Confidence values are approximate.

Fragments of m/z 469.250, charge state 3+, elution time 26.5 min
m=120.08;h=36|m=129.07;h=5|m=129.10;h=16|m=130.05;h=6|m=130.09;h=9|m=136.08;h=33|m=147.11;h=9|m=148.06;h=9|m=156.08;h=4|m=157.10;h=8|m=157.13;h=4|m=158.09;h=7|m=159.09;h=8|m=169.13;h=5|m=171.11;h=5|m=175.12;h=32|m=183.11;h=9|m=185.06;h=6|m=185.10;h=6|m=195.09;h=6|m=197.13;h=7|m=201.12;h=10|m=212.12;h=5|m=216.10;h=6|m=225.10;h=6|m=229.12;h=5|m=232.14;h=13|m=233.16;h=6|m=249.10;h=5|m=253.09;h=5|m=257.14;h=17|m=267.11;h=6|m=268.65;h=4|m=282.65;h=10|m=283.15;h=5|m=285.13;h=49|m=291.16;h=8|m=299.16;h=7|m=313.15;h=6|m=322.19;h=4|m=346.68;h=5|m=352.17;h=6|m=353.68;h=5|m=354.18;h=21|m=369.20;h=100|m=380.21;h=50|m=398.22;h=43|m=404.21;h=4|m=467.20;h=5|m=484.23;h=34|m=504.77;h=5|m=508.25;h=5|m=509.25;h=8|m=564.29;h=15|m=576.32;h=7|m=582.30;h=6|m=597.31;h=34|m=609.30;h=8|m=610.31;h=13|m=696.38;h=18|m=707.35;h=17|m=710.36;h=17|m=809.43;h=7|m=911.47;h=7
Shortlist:
1. HFLPSQVIDHGR | 99%
Chemical formula: C63H96N20O17; Theoretical neutral mass: 1404.7262 Da; Matched intensity: 68%; Source protein: Choline dehydrogenase, mitochondrial (Chdh, Q8BJ64); Location: 403-414; Termini: one end was not made by the enzyme; Order taken from the database: H1-F2
Matched peaks:
175.12 y1
232.14 y2
369.20 y3
185.10 y3^2+
484.23 y4
597.31 y5
299.16 y5^2+
696.38 y6
911.47 y8
504.77 y9^2+
285.13 b2
398.22 b3
582.30 b5
710.36 b6
809.43 b7
158.09 y1-17
352.17 y3-17
467.20 y4-17
404.21 y7-17^2+
380.21 b3-18
564.29 b5-18
282.65 b5-18^2+
346.68 b6-18^2+
257.14 a2
195.09 internal HG
201.12 internal ID-28
216.10 internal SQ
225.10 internal DH-28
229.12 internal ID
253.09 internal DH
313.15 internal PSQ
120.08 F immonium

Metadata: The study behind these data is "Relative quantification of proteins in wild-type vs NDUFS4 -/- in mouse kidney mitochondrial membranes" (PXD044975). The material is from Mus musculus. Kidney mitochondrial membranes (20 µg) digested with trypsin in 0.5% deoxycholate for 48 h; deoxycholate removed by ethyl acetate extraction; nano C18 reverse-phase LC, 84 min gradient; Q Exactive Plus, HCD top-10 DDA, label-free. Digestion of the proteins employed trypsin. Spectra were acquired by HCD fragmentation.